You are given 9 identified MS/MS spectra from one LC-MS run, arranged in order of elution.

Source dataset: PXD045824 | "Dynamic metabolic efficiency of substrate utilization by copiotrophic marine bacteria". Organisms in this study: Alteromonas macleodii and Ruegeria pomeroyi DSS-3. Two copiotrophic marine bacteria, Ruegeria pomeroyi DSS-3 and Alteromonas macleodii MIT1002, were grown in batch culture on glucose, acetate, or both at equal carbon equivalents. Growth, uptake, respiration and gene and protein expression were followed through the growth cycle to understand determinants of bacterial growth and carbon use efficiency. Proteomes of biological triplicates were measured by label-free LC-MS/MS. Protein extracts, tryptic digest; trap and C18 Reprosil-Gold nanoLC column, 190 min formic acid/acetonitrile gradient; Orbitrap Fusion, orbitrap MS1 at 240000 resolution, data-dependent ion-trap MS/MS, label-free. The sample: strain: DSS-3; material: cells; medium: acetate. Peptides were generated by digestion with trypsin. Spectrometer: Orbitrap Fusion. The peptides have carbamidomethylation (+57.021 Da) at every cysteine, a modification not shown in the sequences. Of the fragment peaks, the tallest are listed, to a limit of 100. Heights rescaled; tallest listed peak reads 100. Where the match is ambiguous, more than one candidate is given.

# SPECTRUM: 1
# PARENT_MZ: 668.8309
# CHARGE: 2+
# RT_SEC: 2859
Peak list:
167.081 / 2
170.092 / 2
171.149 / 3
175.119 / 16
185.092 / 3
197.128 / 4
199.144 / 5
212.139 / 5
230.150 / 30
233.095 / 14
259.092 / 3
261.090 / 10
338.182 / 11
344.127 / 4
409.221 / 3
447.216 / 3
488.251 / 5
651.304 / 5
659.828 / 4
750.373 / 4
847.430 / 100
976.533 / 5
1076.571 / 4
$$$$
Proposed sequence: EMTKPVYSPER
Assignment confidence: confident
Not ruled out: n/a
Chemical formula: C58H93N15O19S
Precursor mass error: -1.5 ppm
Protein match: tRNA (cytidine/uridine-2'-O-)-methyltransferase TrmJ (trmJ, Q5LRS0)
Position in protein: 89-99
Organism: Ruegeria pomeroyi
Stretches of unproven order: E1-M2, T3-K4, S8-E10
Annotation: 167.081 is SP-H2O internal | 175.119 is y1 | 185.092 is SP internal | 197.128 is PV internal | 212.139 is TK-H2O internal | 230.150 is TK internal | 233.095 is a2 | 261.090 is b2 | 344.127 is b3-H2O | 488.251 is y4 | 651.304 is y5 | 659.828 is prec-H2O++ | 750.373 is y6 | 847.430 is y7 | 1076.571 is y9

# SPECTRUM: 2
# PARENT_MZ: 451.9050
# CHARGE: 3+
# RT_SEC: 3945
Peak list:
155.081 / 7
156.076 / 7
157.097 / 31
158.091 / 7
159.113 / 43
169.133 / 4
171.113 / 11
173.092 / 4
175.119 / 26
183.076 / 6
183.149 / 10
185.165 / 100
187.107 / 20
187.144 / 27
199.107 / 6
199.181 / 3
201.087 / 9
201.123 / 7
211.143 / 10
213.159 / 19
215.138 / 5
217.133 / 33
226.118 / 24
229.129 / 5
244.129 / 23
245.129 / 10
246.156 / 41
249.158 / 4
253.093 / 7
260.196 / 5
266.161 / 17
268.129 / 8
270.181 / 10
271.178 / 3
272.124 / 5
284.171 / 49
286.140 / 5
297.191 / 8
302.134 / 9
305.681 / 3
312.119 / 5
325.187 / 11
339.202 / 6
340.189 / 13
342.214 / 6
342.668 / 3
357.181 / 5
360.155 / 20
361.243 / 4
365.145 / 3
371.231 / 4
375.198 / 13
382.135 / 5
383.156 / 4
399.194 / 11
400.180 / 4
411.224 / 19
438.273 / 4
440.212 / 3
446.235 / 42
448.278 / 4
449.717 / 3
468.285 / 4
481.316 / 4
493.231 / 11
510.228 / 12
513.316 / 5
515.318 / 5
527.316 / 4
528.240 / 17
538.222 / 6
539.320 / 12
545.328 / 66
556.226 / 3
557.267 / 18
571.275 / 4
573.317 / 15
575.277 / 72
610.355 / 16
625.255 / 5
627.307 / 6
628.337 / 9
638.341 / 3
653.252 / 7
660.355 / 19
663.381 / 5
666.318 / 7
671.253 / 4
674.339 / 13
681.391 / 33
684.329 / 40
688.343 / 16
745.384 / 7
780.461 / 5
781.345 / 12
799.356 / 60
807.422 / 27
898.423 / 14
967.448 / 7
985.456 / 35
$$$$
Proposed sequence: VIGVSVDGVEDHK
Assignment confidence: confident
Not ruled out: n/a
Chemical formula: C58H96N16O21
Precursor mass error: -0.3 ppm
Protein match: Alkyl hydroperoxide reductase C (SPO3383, Q5LN29)
Position in protein: 66-78
Organism: Ruegeria pomeroyi
Stretches of unproven order: V1-I2, H12-K13
Annotation: 185.165 is a2 | 213.159 is b2 | 226.118 is GVS-H2O internal | 244.129 is GVS internal | 266.161 is y2-H2O | 268.129 is GVE-H2O internal | 270.181 is b3 | 272.124 is VDG internal | 284.171 is y2 | 286.140 is GVE internal | 302.134 is SVD internal | 342.668 is y6++ | 382.135 is EDH internal | 399.194 is y3 | 400.180 is y7++ | 438.273 is b5-H2O | 449.717 is y8++ | 493.231 is y9++ | 510.228 is y4-H2O | 528.240 is y4 | 571.275 is y11++ | 627.307 is y5 | 666.318 is y6-H2O | 684.329 is y6 | 781.345 is y7-H2O | 799.356 is y7 | 898.423 is y8 | 967.448 is y9-H2O | 985.456 is y9

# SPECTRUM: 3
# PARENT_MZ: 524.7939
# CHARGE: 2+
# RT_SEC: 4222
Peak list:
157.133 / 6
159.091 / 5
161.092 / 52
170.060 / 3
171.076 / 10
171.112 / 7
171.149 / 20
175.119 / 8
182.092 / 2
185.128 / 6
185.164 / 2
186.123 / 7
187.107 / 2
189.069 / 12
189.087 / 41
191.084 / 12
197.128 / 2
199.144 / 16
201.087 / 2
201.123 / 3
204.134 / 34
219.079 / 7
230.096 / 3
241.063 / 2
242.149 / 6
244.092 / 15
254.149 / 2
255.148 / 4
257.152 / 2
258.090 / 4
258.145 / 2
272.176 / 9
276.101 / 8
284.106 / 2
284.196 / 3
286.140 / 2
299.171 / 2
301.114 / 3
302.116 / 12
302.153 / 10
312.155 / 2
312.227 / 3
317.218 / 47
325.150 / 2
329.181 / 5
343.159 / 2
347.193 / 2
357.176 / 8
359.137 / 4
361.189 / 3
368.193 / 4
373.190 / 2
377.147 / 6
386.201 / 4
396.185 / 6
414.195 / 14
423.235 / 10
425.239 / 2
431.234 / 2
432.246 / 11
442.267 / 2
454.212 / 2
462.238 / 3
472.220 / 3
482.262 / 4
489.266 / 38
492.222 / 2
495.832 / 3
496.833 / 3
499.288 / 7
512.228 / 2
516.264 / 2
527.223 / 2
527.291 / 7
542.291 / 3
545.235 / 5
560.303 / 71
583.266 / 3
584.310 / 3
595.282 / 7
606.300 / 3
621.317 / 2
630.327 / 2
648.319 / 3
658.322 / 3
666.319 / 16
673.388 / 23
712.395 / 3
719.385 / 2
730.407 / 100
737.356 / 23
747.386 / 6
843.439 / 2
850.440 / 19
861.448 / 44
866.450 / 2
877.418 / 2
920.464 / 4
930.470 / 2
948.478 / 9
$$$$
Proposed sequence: VVIAAGDTFR
Assignment confidence: fairly confident
Not ruled out: n/a
Chemical formula: C47H77N13O14
Precursor mass error: +1.9 ppm
Protein match: Signal recognition particle receptor FtsY (ftsY, Q5LTS4)
Position in protein: 216-225
Organism: Ruegeria pomeroyi
Stretches of unproven order: G6-D7, T8-F9
Annotation: 171.149 is a2 | 175.119 is y1 | 199.144 is b2 | 312.227 is b3 | 325.150 is y6-NH3++ | 423.235 is y3 | 595.282 is y5 | 666.319 is y6 | 737.356 is y7 | 850.440 is y8
Probably mixed in: TSMGLAGDLGK, 2+, precursor 525.27. Ions: 189.087 is b2 | 204.134 is y2 | 317.218 is y3 | 377.147 is b4 | 432.246 is y4 | 489.266 is y5 | 560.303 is y6 | 673.388 is y7 | 730.407 is y8 | 861.448 is y9 | 948.478 is y10

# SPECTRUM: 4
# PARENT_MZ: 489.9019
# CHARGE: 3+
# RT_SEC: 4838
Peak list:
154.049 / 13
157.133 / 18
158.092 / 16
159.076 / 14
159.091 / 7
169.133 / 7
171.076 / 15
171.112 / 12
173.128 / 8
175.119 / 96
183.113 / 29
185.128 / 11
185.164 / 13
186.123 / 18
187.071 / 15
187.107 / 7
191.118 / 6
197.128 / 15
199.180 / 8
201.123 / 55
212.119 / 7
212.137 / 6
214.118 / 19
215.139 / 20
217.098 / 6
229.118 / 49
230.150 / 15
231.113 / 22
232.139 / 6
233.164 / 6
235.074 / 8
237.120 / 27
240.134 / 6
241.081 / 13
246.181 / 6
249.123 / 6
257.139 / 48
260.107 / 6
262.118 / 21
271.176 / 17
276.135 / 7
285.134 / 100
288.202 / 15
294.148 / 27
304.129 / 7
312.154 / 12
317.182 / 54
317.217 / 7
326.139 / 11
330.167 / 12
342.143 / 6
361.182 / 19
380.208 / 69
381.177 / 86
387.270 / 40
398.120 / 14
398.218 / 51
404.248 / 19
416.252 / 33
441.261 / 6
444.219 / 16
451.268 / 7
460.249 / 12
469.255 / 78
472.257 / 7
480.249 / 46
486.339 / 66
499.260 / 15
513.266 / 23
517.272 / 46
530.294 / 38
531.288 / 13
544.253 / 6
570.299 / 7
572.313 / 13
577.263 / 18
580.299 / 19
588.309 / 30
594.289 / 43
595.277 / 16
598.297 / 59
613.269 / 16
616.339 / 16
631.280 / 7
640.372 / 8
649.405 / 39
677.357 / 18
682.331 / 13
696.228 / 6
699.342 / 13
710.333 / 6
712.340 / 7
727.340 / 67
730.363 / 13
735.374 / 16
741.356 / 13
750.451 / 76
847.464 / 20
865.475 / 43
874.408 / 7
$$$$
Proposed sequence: HFLAEEFNVSM[Oxidation]K
Assignment confidence: confident
Not ruled out: n/a
Chemical formula: C66H98N16O20S
Precursor mass error: -1.7 ppm
Protein match: Malate dehydrogenase (mdh, Q5LXE1)
Position in protein: 155-166
Organism: Ruegeria pomeroyi
Stretches of unproven order: M11-K12
Annotation: 230.150 is y2-CH4SO | 257.139 is a2 | 276.135 is y2-H2O | 285.134 is b2 | 294.148 is y2 | 317.182 is y3-CH4SO | 380.208 is b3-H2O | 381.177 is y3 | 398.218 is b3 | 416.252 is y4-CH4SO | 441.261 is a4 | 444.219 is y11+++ | 469.255 is b4 | 480.249 is y4 | 530.294 is y5-CH4SO | 570.299 is a5 | 577.263 is y5-NH3 | 594.289 is y5 | 598.297 is b5 | 677.357 is y6-CH4SO | 699.342 is a6 | 727.340 is b6 | 741.356 is y6 | 874.408 is b7

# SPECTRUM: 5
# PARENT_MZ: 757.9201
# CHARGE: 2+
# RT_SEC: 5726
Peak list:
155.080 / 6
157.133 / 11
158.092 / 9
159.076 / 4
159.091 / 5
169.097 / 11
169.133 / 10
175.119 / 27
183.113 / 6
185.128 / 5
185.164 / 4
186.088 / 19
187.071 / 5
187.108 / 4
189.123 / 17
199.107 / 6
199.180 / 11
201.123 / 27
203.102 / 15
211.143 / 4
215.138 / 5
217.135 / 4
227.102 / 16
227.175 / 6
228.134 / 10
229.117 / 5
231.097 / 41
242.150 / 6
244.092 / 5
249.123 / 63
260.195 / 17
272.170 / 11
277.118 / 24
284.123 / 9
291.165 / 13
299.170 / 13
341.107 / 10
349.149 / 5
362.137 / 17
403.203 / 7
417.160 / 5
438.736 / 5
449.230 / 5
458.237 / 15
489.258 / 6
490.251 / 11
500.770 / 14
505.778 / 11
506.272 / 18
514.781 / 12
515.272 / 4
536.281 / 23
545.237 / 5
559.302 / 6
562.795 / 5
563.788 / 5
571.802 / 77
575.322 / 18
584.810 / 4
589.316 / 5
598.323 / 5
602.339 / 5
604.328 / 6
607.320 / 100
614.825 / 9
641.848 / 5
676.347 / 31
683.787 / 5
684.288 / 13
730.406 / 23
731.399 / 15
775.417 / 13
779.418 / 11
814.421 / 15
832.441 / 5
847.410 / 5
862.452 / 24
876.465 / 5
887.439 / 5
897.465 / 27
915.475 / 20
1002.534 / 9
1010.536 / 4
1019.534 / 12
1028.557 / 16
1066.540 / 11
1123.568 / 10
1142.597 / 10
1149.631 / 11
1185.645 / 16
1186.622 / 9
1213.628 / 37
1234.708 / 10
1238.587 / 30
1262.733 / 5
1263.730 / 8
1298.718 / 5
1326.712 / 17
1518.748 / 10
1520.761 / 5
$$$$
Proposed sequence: AAIM[Oxidation]RPSATLNAIIG
Assignment confidence: confident
Not ruled out: n/a
Chemical formula: C65H115N19O20S
Precursor mass error: -2.0 ppm
Protein match: Isocitrate dehydrogenase [NADP] (icd, Q5LKR6)
Position in protein: 723-737
Organism: Ruegeria pomeroyi
Stretches of unproven order: A1-M4, P6-A8, I14-G15
Annotation: 189.123 is y2 | 299.170 is LNA internal | 403.203 is b4 | 449.230 is b9-H2O++ | 458.237 is b9++ | 505.778 is b10-H2O++ | 506.272 is b10-NH3++ | 514.781 is b10++ | 559.302 is b5 | 562.795 is b11-H2O++ | 571.802 is b11++ | 598.323 is b12-H2O++ | 607.320 is b12++ | 814.421 is b8 | 897.465 is b9-H2O | 915.475 is b9 | 1010.536 is b10-H2O | 1028.557 is b10 | 1142.597 is b11 | 1149.631 is b12-CH4SO | 1185.645 is a12 | 1213.628 is b12 | 1298.718 is a13 | 1326.712 is b13

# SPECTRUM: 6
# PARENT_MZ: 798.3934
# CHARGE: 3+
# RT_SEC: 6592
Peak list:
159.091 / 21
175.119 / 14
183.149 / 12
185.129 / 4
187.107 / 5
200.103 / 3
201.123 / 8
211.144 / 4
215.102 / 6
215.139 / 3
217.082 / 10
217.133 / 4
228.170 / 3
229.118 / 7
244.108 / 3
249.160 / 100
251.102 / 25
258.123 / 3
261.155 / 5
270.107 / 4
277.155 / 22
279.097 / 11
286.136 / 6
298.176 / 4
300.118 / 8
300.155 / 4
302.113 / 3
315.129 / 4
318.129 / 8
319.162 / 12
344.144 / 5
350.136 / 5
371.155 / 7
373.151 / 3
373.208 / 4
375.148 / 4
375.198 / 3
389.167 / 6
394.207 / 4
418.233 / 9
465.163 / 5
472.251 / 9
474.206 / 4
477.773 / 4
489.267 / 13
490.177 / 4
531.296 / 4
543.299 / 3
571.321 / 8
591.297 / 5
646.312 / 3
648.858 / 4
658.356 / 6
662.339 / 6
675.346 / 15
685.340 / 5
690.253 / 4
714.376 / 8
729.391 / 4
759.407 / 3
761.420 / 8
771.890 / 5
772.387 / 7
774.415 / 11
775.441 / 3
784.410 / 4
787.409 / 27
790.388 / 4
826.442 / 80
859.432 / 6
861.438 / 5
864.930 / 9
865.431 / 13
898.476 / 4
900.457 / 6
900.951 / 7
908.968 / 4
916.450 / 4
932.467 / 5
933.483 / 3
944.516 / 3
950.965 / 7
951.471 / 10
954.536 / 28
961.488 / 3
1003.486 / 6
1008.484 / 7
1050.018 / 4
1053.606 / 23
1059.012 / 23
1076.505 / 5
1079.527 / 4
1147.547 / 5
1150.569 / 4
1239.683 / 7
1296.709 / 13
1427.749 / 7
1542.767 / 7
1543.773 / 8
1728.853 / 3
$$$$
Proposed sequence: YITDTAWDMGWVKPASPVAER
Assignment confidence: confident
Not ruled out: n/a
Chemical formula: C109H161N27O32S
Precursor mass error: +2.6 ppm
Protein match: Glutamate synthase, small subunit (gltD, Q5LLZ4)
Position in protein: 127-147
Organism: Ruegeria pomeroyi
Stretches of unproven order: Y1-I2, P17-V18, A19-E20
Annotation: 159.091 is immonium W | 175.119 is y1 | 215.139 is IT internal | 217.082 is TD internal | 228.170 is VK internal | 244.108 is GW internal | 249.160 is a2 | 258.123 is AW internal | 277.155 is b2 | 300.118 is TDT-H2O internal | 300.155 is VAE internal | 302.113 is WD internal | 318.129 is TDT internal | 373.151 is AWD internal | 375.148 is MGW internal | 375.198 is y3 | 389.167 is TDTA internal | 477.773 is y9++ | 490.177 is WDMG internal | 571.321 is y5 | 648.858 is y12++ | 658.356 is y6 | 714.376 is y13++ | 729.391 is y7 | 771.890 is y14++ | 772.387 is y14++ M+1 | 826.442 is y8 | 864.930 is y15++ | 865.431 is y15++ M+1 | 900.457 is y16++ | 900.951 is y16++ M+1 | 950.965 is y17++ | 951.471 is y17++ M+1 | 954.536 is y9 | 1008.484 is y18++ | 1053.606 is y10 | 1059.012 is y19++ | 1239.683 is y11 | 1296.709 is y12 | 1427.749 is y13 | 1542.767 is y14 | 1543.773 is y14 M+1 | 1728.853 is y15

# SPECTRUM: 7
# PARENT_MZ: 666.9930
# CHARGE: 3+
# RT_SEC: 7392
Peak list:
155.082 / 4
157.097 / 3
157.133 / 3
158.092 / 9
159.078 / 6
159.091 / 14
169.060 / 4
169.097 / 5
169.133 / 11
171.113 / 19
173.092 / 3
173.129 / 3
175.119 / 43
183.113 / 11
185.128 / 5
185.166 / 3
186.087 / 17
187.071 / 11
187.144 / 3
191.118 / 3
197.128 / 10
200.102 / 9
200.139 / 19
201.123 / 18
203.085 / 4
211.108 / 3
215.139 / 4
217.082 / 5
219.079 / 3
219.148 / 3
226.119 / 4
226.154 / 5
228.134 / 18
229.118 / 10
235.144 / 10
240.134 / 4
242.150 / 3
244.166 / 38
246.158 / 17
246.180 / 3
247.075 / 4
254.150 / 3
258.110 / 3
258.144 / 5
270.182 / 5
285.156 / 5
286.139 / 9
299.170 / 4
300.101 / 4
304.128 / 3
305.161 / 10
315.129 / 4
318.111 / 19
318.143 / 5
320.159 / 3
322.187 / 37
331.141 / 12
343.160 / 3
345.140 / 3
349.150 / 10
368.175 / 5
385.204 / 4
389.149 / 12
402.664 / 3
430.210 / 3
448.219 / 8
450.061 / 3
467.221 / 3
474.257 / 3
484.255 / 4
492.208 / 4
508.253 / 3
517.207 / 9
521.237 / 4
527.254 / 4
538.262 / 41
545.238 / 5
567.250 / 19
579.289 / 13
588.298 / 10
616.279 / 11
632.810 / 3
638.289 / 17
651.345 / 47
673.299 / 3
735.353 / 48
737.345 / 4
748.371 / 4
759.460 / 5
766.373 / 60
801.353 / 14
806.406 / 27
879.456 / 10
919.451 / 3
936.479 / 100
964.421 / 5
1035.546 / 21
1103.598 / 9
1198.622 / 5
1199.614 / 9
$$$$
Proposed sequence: ADMAQVGQYVGLDISEFR
Assignment confidence: confident
Not ruled out: n/a
Chemical formula: C87H135N23O29S
Precursor mass error: +2.7 ppm
Protein match: RNA polymerase sigma factor RpoD (rpoD, Q5LSL7)
Position in protein: 389-406
Organism: Ruegeria pomeroyi
Stretches of unproven order: A1-D2
Annotation: 157.097 is VG internal | 158.092 is y1-NH3 | 159.078 is a2 | 169.060 is b2-H2O | 171.113 is GL internal | 173.129 is IS-CO internal | 175.119 is y1 | 183.113 is IS-H2O internal | 186.087 is GQ internal | 187.071 is b2 | 200.102 is AQ internal | 200.139 is QV-CO internal | 201.123 is IS internal | 203.085 is MA internal | 217.082 is SE internal | 219.079 is DM-CO internal | 226.119 is y3++ | 228.134 is QV internal | 229.118 is LD internal | 247.075 is DM internal | 270.182 is VGL internal | 285.156 is QVG internal | 286.139 is GLD internal | 299.170 is AQV internal | 300.101 is b3-H2O | 305.161 is y2-NH3 | 318.111 is b3 | 320.159 is YVG internal | 322.187 is y2 | 331.141 is MAQ internal | 349.150 is GQY internal | 389.149 is b4 | 430.210 is MAQV internal | 448.219 is VGQY internal | 517.207 is b5 | 521.237 is y4-NH3 | 538.262 is y4 | 616.279 is b6 | 651.345 is y5 | 673.299 is b7 | 766.373 is y6 | 801.353 is b8 | 879.456 is y7 | 919.451 is y8-NH3 | 936.479 is y8 | 964.421 is b9 | 1035.546 is y9

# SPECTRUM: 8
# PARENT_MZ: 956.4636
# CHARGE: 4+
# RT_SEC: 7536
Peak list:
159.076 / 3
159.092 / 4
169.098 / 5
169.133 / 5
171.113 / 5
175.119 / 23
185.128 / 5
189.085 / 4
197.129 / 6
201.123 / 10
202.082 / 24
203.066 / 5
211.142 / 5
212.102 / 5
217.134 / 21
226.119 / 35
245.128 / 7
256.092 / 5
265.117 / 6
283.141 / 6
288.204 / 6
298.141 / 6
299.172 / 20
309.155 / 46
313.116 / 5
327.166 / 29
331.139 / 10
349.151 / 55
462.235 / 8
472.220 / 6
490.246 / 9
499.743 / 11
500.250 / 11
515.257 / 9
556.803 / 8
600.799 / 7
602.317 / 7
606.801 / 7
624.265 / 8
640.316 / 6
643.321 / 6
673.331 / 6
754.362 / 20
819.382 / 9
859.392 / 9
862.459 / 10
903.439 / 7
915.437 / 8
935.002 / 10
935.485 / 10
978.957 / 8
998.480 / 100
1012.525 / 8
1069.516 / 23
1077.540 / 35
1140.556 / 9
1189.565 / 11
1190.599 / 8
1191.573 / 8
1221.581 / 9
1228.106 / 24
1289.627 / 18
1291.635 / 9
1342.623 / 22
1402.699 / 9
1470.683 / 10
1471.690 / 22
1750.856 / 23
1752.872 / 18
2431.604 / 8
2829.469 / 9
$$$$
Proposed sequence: NSFLSGQYTIHQNFLPQTYLGASDAAPFTYDVEK
Assignment confidence: fairly confident
Not ruled out: n/a
Chemical formula: C175H252N42O55
Precursor mass error: +1.0 ppm
Protein match: Peptide/opine/nickel uptake family ABC transporter, periplasmic substrate-binding protein (SPO1543, Q5LT71)
Position in protein: 322-355
Organism: Ruegeria pomeroyi
Stretches of unproven order: N1-S2, S5-F14, P16-L20, G21-A22, S23-D24, P27-F28, D31-K34
Annotation: 202.082 is b2 | 327.166 is y5++ | 331.139 is b3-H2O | 349.151 is b3 | 462.235 is b4 | 490.246 is y4 | 499.743 is y8++ | 515.257 is YTIH internal | 624.265 is PFTYD internal | 754.362 is y6 | 819.382 is b14++ | 915.437 is b16-H2O++ | 998.480 is y8 | 1069.516 is y9 | 1140.556 is y10 | 1342.623 is y12 | 1470.683 is y14 | 1750.856 is b15

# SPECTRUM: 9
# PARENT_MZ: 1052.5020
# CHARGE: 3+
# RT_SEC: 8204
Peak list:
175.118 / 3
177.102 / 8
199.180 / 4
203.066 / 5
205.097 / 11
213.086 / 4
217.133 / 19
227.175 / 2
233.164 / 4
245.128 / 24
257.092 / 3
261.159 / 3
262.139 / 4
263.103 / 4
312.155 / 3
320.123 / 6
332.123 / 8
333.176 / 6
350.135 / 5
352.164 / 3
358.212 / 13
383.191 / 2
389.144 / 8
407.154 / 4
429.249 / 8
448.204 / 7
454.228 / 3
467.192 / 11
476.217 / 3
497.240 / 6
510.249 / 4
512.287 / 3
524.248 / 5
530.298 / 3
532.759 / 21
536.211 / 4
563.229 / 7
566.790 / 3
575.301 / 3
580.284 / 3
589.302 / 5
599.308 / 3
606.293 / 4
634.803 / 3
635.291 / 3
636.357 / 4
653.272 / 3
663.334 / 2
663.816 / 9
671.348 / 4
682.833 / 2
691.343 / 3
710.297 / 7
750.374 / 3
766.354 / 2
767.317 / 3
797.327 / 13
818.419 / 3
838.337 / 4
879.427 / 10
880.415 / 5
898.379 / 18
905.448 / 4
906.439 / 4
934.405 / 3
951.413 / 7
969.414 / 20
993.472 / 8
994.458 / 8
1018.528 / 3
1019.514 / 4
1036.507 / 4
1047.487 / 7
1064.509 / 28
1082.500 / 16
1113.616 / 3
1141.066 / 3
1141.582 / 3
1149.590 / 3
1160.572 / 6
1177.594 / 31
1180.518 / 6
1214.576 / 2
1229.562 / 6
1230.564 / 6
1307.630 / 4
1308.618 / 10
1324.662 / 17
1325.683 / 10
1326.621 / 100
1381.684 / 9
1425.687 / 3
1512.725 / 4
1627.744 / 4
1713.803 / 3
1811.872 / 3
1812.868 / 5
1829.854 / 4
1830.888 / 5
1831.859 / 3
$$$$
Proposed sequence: LLSGHQNENALFGFDSVPFLATSFDDADK
Assignment confidence: confident
Not ruled out: n/a
Chemical formula: C142H207N35O47
Precursor mass error: -1.3 ppm
Protein match: Bacterial extracellular solute-binding protein, family 7 (SPO3665, Q5LM98)
Position in protein: 88-116
Organism: Ruegeria pomeroyi
Stretches of unproven order: S3-E8, D28-K29
Annotation: 177.102 is FG-CO internal | 199.180 is a2 | 203.066 is DS internal | 205.097 is FG internal | 217.133 is PF-CO internal | 227.175 is b2 | 233.164 is LF-CO internal | 245.128 is PF internal | 261.159 is LF internal | 262.139 is y2 | 263.103 is FD internal | 320.123 is GFD internal | 332.123 is FDS-H2O internal | 333.176 is y3 | 350.135 is FDS internal | 352.164 is FGF internal | 358.212 is PFL internal | 407.154 is GFDS internal | 429.249 is PFLA internal | 448.204 is y4 | 467.192 is FGFD internal | 497.240 is b9++ | 524.248 is b10-NH3++ | 530.298 is PFLAT internal | 532.759 is b10++ | 563.229 is y5 | 589.302 is b11++ | 663.816 is y12++ | 682.833 is b13-NH3++ | 691.343 is b13++ | 710.297 is y6 | 797.327 is y7 | 879.427 is b8 | 898.379 is y8 | 906.439 is b17-H2O++ | 951.413 is y9-H2O | 969.414 is y9 | 993.472 is b9 | 1047.487 is b10-NH3 | 1064.509 is b10 | 1082.500 is y10 | 1160.572 is b11-NH3 | 1177.594 is b11 | 1229.562 is y11 | 1230.564 is y11 M+1 | 1307.630 is b12-NH3 | 1308.618 is y12-H2O | 1324.662 is b12 | 1326.621 is y12 | 1381.684 is b13 | 1425.687 is y13 | 1512.725 is y14 | 1627.744 is y15 | 1713.803 is b16-NH3 | 1811.872 is b17-H2O | 1812.868 is b17-NH3